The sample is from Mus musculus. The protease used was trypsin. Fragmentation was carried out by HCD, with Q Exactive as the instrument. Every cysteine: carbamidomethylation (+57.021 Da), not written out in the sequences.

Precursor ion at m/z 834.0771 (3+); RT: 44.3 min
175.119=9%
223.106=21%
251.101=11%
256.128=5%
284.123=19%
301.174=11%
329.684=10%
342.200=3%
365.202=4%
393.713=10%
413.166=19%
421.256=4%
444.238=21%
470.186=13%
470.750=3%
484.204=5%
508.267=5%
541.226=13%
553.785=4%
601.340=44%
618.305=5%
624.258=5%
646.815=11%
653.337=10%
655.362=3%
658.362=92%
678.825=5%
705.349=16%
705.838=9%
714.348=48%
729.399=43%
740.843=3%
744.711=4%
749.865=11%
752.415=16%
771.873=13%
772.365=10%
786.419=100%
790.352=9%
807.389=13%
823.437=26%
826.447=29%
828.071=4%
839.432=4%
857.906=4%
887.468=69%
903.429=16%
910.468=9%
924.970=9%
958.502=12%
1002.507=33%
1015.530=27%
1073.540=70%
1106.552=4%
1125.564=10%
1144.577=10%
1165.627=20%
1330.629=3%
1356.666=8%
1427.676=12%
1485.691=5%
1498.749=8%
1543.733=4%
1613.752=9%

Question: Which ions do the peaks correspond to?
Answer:
y1	175.119
y4	601.340
y4++	301.174
y5	658.362
y5++	329.684
y6	729.399
y6++	365.202
y7	786.419
y7++	393.713
y8	887.468
y8++	444.238
y9	958.502
y10	1015.530
y10++	508.267
y11	1144.577
y13	1330.629
y14	1427.676
y14++	714.348
y15++	749.865
y22++	1125.564
b2	251.101
b7	790.352
b8	903.429
b9	1002.507
b10	1073.540
b13	1356.666
b13++	678.825
b14	1485.691
b15++	771.873
b16	1613.752
b16++	807.389
b17++	857.906
y9-H2O++	470.750
y14-H2O++	705.349
y14-NH3++	705.838
a2	223.106
precursor-H2O+++	828.071
SPA internal	256.128
PGE internal	284.123
PGEE internal	413.166
AHLV internal	421.256
PGEEG internal	470.186
PGEEGA internal	541.226
PAYAHL internal	653.337

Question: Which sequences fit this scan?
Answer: YSPAYAHLVAPGEEGATGAGPSK(+114.04)R - 0.99

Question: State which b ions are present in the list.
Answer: b2, b7, b8, b9, b10, b13, b14, b15, b16 and b17.